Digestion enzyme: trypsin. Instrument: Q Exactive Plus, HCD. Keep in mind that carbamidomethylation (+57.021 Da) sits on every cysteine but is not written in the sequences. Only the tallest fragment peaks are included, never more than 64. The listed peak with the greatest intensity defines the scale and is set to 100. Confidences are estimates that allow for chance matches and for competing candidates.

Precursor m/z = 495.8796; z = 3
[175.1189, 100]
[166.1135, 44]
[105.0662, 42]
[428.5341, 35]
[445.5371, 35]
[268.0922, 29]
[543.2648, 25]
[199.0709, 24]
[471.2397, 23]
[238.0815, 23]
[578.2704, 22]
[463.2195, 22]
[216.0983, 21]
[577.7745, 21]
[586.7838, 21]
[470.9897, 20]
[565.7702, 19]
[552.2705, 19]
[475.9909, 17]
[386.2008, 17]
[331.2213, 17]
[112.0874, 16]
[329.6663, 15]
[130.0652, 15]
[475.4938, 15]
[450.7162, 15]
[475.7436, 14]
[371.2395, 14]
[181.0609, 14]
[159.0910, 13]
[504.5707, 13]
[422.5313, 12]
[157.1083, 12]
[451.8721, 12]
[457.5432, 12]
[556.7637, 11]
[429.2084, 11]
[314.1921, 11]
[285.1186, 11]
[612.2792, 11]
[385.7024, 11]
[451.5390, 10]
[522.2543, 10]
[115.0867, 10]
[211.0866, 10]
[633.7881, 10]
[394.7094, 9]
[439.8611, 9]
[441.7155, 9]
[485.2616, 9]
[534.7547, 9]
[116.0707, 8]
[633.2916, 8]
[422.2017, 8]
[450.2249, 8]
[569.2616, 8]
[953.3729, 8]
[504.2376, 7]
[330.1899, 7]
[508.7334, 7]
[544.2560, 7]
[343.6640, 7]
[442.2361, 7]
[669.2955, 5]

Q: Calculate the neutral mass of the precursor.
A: Evaluating 3 × (m/z − 1.00728) gives 1484.617 Da.

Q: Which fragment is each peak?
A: 175.12: y1 +R, 331.22: y2 +R, 166.11: y2++, 330.19: y5++ +RGD, 394.71: y6++ +E, 552.27: y8++ +WE, 216.10: b2 +SQ, 157.11: y1-H2O, 314.19: y2-NH3, 485.26: y4-H2O, 385.70: y6-H2O++, 386.20: y6-NH3++, 450.22: y7-H2O++, 450.72: y7-NH3++, 543.26: y8-H2O++, 586.78: y9-H3PO4++, 199.07: b2-NH3, 285.12: b3-H3PO4, 463.22: precursor-H3PO4+++, 112.09: imm R-NH3, 159.09: imm W

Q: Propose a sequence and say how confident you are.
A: SQS[Phospho]WEERGDRR (prob. 99%)

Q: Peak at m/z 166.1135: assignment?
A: m/z 166.1135 is due to y2++, that is, the last 2 residues (RR), charge 2+.

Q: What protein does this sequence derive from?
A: GRB10-interacting GYF protein 2 (GIGYF2, Q6Y7W6), residues 158 to 168.

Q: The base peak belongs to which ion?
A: Identity of m/z 175.1189: y1 - the last residue (R), charge 1+.